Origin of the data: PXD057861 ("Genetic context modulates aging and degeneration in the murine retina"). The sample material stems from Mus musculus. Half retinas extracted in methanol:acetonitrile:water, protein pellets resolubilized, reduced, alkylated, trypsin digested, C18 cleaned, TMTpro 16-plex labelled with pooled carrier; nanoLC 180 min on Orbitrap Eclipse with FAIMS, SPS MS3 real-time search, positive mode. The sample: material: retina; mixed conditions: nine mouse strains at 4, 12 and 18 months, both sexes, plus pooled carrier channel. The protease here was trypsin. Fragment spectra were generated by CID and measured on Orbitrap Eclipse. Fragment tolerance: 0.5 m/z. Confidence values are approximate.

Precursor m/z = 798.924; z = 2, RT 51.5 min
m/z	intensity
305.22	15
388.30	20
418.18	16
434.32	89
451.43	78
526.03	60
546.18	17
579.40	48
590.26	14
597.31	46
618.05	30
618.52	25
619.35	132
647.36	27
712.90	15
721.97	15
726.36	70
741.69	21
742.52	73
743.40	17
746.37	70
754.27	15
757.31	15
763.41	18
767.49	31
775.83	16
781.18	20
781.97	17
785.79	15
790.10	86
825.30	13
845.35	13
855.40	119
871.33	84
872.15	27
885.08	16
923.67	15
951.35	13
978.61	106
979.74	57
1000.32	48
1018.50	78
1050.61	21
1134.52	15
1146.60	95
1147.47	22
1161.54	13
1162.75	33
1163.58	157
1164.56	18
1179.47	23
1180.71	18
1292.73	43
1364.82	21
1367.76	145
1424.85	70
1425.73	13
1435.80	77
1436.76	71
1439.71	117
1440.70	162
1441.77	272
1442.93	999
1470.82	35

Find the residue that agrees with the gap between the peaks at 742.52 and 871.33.
The step is 128.81; glutamate (E) has residue mass 129.04 and matches it.

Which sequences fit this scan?
[TMTpro]-EYEEYQK[TMTpro] (prob. 99%)

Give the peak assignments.
| m/z | ion |
|---|---|
| 434.32 | b1 |
| 451.43 | y1 |
| 597.31 | b2 |
| 726.36 | b3 |
| 742.52 | y3 |
| 743.40 | y3 13C |
| 790.10 | prec-H2O^2 |
| 855.40 | b4 |
| 871.33 | y4 |
| 872.15 | y4 13C |
| 1018.50 | b5 |
| 1146.60 | b6 or y6-NH3 |
| 1163.58 | y6 |
| 1164.56 | y6 13C |